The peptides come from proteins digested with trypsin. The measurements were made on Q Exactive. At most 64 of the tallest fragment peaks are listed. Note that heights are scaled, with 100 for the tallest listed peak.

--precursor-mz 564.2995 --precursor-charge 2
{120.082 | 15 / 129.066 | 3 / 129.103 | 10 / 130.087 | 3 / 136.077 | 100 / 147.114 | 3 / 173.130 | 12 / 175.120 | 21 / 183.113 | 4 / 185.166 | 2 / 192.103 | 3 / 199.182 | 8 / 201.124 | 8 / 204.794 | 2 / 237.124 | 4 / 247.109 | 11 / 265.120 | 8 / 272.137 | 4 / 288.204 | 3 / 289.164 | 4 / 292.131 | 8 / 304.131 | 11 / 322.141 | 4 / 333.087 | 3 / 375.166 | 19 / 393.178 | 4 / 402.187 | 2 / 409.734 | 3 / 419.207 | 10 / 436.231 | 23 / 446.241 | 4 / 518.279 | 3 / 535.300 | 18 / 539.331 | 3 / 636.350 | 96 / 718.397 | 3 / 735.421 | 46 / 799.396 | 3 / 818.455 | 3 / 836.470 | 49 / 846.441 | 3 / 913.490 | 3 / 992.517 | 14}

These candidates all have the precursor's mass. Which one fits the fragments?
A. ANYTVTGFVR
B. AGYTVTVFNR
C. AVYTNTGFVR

The answer is B. b and y ions matched to peaks: 1 for A, 10 for B and 1 for C.

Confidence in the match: secure
Ion assignments: y1 at 175.120 | y2 at 289.164 | y3 at 436.231 | y4 at 535.300 | y5 at 636.350 | y6 at 735.421 | y7 at 836.470 | b2 at 129.066 | b3 at 292.131 | b4 at 393.178 | y2-NH3 at 272.137 | y3-NH3 at 419.207 | y4-NH3 at 518.279 | y6-NH3 at 718.397 | y7-H2O at 818.455 | y7-H2O²⁺ at 409.734 | b4-H2O at 375.166 | int(TV-CO) at 173.130 | int(TV-H2O) at 183.113 | int(TV) at 201.124 | int(YT-CO) at 237.124 | int(YT-H2O) at 247.109 | int(YT) at 265.120 | int(GYT-H2O) at 304.131 | int(GYT) at 322.141 | Imm-F at 120.082 | Imm-Y at 136.077